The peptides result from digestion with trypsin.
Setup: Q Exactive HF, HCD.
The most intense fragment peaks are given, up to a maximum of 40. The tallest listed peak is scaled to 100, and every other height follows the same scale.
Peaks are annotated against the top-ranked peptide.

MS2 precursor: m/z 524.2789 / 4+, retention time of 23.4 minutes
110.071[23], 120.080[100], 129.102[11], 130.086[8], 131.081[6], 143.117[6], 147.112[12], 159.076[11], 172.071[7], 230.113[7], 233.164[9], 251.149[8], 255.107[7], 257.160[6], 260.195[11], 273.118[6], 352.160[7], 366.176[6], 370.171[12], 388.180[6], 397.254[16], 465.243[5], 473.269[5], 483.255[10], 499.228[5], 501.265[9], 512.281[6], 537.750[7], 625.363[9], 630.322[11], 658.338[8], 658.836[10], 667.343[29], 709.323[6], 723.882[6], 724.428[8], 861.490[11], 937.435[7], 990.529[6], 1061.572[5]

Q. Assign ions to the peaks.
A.
y1 +K: 147.11
y2 +L: 260.20
y3 +H: 397.25
y4 +D: 512.28
y5 +I: 625.36
y6 +V: 724.43
y7 +H: 861.49
y8 +E: 990.53
y9 +A: 1061.57
y12++ +GNT: 667.34
y13++ +I: 723.88
b2 +TG: 159.08
b6: 501.27
y1-H2O: 129.10
y1-NH3: 130.09
y12-H2O++: 658.34
y12-NH3++: 658.84
b6-H2O: 483.26
b7-H2O: 630.32
a2: 131.08
a6: 473.27
internal GN: 172.07
internal SAA: 230.11
internal HL: 251.15
internal GNT-H2O: 255.11
internal GNT: 273.12
internal EHV: 366.18
internal HVID: 465.24
immonium H: 110.07
immonium F: 120.08

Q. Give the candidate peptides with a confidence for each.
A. TGISAAFIGNTAEHVIDHLK (prob. 99%)

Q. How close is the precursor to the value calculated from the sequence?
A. The calculated m/z is 524.2799, so the error is -1.9 ppm.

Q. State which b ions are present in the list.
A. b2 and b6.

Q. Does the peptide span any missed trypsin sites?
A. None.

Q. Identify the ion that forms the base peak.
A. The m/z 120.080 peak is immonium F, meaning the immonium ion of phenylalanine.